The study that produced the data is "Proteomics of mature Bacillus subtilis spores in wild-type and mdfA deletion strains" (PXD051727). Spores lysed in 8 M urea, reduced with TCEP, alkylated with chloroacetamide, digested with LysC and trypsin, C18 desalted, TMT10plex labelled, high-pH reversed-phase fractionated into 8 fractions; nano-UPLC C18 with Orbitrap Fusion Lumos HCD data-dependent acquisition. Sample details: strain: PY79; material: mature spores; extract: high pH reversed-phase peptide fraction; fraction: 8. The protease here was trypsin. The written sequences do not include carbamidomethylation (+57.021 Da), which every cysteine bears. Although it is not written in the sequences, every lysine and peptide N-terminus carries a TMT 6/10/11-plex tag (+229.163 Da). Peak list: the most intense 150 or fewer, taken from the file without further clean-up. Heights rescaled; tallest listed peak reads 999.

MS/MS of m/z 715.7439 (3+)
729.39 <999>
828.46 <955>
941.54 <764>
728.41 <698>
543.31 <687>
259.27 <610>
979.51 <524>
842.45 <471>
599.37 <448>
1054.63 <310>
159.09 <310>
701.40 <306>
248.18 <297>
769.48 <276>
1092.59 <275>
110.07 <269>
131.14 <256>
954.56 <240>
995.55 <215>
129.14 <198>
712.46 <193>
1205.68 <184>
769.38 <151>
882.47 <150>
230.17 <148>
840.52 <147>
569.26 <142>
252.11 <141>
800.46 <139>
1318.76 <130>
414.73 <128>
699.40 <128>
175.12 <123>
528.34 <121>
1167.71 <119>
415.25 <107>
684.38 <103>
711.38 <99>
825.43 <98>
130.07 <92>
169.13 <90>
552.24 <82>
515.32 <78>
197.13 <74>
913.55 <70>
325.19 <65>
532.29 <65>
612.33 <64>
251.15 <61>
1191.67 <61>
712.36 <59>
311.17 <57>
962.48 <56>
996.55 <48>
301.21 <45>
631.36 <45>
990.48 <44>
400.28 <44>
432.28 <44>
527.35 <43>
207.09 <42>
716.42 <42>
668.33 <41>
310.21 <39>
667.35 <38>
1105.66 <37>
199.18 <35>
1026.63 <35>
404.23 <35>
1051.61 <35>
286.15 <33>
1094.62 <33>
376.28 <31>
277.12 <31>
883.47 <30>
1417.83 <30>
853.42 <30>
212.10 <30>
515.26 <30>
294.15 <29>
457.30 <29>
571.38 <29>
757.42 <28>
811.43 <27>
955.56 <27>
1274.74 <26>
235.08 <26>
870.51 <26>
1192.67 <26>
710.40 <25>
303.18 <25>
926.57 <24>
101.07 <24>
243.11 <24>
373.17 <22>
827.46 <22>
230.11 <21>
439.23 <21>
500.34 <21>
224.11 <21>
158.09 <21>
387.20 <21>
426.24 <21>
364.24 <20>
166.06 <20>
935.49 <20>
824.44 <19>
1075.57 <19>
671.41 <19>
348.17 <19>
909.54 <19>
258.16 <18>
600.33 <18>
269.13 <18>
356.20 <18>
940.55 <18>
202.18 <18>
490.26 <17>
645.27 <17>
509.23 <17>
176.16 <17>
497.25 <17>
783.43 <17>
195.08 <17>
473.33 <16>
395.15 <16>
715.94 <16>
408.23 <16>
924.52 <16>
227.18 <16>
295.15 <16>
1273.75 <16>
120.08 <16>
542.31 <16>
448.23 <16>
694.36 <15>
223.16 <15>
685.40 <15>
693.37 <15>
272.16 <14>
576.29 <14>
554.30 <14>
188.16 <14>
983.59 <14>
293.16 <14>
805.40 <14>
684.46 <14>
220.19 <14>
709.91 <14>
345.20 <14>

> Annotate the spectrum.
175.12 is y1 +R | 569.26 is y4 +PCH | 668.33 is y5 +V | 769.38 is y6 +T | 882.47 is y7 +I | 995.55 is y8 +L | 1094.62 is y9 +V | 1191.67 is y10 +P | 301.21 is b1 +A | 400.28 is b2 +V | 457.30 is b3 +G | 528.34 is b4 +A | 599.37 is b5 +A | 712.46 is b6 +I | 769.48 is b7 +G | 840.52 is b8 +A | 954.56 is b9 +N | 1051.61 is b10 +P | 158.09 is y1-NH3 | 552.24 is y4-NH3 | 500.34 is a4 | 571.38 is a5 | 684.46 is a6 | 926.57 is a9 | 243.11 is GAN internal | 310.21 is PVL internal | 311.17 is NPV internal | 395.15 is PCH internal | 110.07 is Imm-H | 230.17 is whole tag | 129.14 is tag reporter | 131.14 is tag reporter | 883.47 is y7 isotope | 955.56 is b9 isotope | 996.55 is y8 isotope | 1192.67 is y10 isotope

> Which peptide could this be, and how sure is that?
AVGAAIGANPVLITVPCHR (0.99)

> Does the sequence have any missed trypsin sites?
Zero missed sites.

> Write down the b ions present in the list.
b1, b2, b3, b4, b5, b6, b7, b8, b9 and b10.

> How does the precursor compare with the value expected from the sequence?
By calculation the m/z is 715.7436, which means an error of +0.4 ppm.